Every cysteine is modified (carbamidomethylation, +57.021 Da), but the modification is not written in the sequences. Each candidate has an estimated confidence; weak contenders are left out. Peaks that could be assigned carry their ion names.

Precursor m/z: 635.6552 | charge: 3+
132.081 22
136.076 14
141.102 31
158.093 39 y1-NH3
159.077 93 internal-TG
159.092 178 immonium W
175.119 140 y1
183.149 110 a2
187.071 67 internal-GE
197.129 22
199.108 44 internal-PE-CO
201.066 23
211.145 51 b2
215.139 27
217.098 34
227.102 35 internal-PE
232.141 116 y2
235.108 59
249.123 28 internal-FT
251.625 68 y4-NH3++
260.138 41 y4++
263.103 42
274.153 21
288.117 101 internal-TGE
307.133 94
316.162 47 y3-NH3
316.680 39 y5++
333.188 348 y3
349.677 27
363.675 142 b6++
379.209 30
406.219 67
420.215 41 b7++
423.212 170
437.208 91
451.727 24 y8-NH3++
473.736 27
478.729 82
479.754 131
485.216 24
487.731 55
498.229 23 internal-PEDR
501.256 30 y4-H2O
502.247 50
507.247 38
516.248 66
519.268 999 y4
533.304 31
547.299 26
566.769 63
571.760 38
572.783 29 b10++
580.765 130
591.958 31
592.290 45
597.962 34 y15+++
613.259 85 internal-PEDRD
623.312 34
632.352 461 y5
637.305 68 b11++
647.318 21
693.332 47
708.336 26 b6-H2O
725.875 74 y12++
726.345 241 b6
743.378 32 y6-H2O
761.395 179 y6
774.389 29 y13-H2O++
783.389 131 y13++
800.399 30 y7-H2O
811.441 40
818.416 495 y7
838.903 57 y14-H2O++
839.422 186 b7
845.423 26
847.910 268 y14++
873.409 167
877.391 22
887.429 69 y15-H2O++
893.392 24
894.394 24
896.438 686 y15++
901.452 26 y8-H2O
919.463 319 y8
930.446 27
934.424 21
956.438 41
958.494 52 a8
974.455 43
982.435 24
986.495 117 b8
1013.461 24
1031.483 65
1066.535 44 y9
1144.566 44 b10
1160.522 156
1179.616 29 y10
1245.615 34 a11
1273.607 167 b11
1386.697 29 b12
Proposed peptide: LPEDRDLFTGEIWTGR
Estimated probability: 99%
Calculated mass: 1903.9428 Da
Mass error: +0.5 ppm
Cleavages seen: 14 of 15
Order taken from the database: R5-D6

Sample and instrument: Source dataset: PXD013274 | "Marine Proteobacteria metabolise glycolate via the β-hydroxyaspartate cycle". The biological material was derived from Paracoccus denitrificans PD1222. Recorded for this sample: strain: PD1222; material: cells; time: mid-exponential phase; extract: SDS lysate, tryptic peptides (SP3). Protein cleavage by trypsin. The spectra were recorded on Q Exactive.